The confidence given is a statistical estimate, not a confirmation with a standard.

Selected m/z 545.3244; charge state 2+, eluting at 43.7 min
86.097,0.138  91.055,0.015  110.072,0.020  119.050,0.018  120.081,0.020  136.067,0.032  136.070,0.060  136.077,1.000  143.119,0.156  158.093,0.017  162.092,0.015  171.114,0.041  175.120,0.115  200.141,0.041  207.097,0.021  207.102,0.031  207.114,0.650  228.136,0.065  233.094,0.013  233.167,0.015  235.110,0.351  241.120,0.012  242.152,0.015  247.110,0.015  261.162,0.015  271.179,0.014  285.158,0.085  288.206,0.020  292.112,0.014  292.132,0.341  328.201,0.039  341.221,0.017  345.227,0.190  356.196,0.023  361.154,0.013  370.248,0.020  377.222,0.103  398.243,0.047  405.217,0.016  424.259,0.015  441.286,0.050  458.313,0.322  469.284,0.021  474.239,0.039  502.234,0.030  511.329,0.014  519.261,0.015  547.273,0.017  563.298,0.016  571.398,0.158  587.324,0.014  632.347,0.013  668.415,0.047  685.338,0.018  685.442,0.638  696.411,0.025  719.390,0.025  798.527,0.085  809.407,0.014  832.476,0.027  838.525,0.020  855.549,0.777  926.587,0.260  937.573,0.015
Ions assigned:
immonium L/I: 86.097
immonium Y: 136.077
int. GI-CO: 143.119
y1-NH3: 158.093
int. GI: 171.114
y1: 175.120
int. IN-CO: 200.141
a2: 207.114
int. IN: 228.136
b2: 235.110
int. AGI: 242.152
y2-NH3: 271.179
int. GIN: 285.158
y2: 288.206
b3: 292.132
y3-NH3: 328.201
int. INI: 341.221
y3: 345.227
int. AGIN: 356.196
a4: 377.222
int. GINI: 398.243
b4: 405.217
y4-NH3: 441.286
y4: 458.313
b5-NH3: 502.234
b5: 519.261
y5: 571.398
b6: 632.347
y6-NH3: 668.415
y6: 685.442
y7: 798.527
y8-NH3: 838.525
y8: 855.549
y9: 926.587
Suggested sequence: YAGINIIGLR
How sure: 99%
Elemental formula: C50H84N14O13 | Mass error: +0.0 ppm | Bond coverage: 9 of 9 | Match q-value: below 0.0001 | Measured neutral mass: 1088.634 Da

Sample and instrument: The sample was obtained from Prevotella intermedia ATCC 25611 = DSM 20706. Recorded for this sample: strain: ATCC 25611; medium: brain-heart infusion and tryptic soy broth with hemin, vitamin K and cysteine; time: 24 h growth. The digesting enzyme was trypsin. MS instrument: Orbitrap Fusion Lumos.